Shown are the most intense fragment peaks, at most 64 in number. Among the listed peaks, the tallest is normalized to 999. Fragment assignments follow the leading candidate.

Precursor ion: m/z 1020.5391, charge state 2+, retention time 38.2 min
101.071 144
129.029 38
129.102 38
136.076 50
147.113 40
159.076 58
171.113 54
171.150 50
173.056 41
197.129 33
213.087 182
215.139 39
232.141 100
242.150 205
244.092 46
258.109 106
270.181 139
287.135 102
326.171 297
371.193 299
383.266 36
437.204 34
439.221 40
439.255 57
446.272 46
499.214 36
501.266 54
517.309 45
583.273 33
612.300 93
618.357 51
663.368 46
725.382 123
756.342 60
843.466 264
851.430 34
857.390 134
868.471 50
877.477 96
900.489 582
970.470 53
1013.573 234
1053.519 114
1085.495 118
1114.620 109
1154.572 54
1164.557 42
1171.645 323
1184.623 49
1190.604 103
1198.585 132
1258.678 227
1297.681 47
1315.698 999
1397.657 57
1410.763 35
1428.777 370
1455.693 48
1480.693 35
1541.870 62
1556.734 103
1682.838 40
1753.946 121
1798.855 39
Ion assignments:
- 232.141: y2 +GR
- 446.272: y4 +TL
- 517.309: y5 +A
- 618.357: y6 +T
- 843.466: y9 +PGA
- 900.489: y10 +G
- 1013.573: y11 +L
- 1114.620: y12 +T
- 1171.645: y13 +G
- 1258.678: y14 +S
- 1315.698: y15 +G
- 1428.777: y16 +L
- 1541.870: y17 +L
- 1753.946: y19 +PD
- 877.477: y19++
- 159.076: b2 +TG
- 287.135: b3 +Q
- 499.214: b5 +PD
- 612.300: b6 +L
- 725.382: b7 +L
- 1297.681: y15-H2O
- 1410.763: y16-H2O
- 868.471: y19-H2O++
- 851.430: b9-H2O
- 171.113: int LG
- 197.129: int TL-H2O
- 213.087: int PD
- 215.139: int TL
- 326.171: int PDL
- 439.255: int PDLL
- 101.071: imm(Q)
Possible sequences:
  TGQPDLLGSGTLGPGATATLGR - 99%
Mods: none
Molecular formula: C86H146N26O31
Monoisotopic mass: 2039.0647 Da
Precursor error: -0.5 ppm
Explained intensity: 67%
Bonds covered: 15 of 21
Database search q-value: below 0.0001
Observed mass: 2039.064 Da

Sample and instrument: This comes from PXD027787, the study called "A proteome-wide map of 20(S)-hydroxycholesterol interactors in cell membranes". Sampled organism(s): Mus musculus. Experimental condition: strain: NIH3T3; material: cell lysate; extract: biotinylated 20(S)-hydroxycholesterol probe pulldown. The digestion used trypsin. Peptides were fragmented with HCD.